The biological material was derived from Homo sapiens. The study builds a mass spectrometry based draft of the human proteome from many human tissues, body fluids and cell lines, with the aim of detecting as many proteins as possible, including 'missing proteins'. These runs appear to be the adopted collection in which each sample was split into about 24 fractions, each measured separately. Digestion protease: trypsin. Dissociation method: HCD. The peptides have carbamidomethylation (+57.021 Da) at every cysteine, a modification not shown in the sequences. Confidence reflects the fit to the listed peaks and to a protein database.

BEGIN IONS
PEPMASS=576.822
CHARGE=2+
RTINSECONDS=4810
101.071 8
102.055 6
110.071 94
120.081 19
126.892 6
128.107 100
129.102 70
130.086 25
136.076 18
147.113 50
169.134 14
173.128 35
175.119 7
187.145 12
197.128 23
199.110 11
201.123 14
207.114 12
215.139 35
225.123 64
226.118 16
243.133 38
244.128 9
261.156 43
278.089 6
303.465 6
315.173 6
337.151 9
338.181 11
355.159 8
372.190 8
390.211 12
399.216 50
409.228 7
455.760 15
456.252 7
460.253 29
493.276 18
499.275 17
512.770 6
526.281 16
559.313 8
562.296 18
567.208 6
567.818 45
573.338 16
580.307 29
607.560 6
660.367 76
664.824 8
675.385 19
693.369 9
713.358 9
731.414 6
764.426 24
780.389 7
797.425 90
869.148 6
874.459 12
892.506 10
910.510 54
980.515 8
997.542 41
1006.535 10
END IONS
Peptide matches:
- (+42.01)-LSLHSIAQNK: 99%
Chemical formula: C50H85N15O16; Intensity explained: 79%; Precursor neutral mass: 1151.629 Da
Peak assignments:
* 101.071 = imm. Q
* 110.071 = imm. H
* 128.107 = a1
* 129.102 = y1-H2O
* 130.086 = y1-NH3
* 147.113 = y1
* 173.128 = internal SL-CO
* 201.123 = internal SL
* 215.139 = a2
* 225.123 = b2-H2O
* 243.133 = b2
* 244.128 = y2-NH3
* 261.156 = y2
* 338.181 = internal SLH
* 372.190 = y3-NH3
* 390.211 = y7-H2O²⁺
* 399.216 = y7²⁺
* 455.760 = y8²⁺
* 460.253 = y4
* 493.276 = b4
* 499.275 = y9²⁺
* 562.296 = b5-H2O
* 567.818 = precursor-H2O²⁺
* 573.338 = y5
* 580.307 = b5
* 660.367 = y6
* 675.385 = b6-H2O
* 764.426 = b7
* 797.425 = y7
* 910.510 = y8
* 980.515 = y9-NH3
* 997.542 = y9
* 1006.535 = b9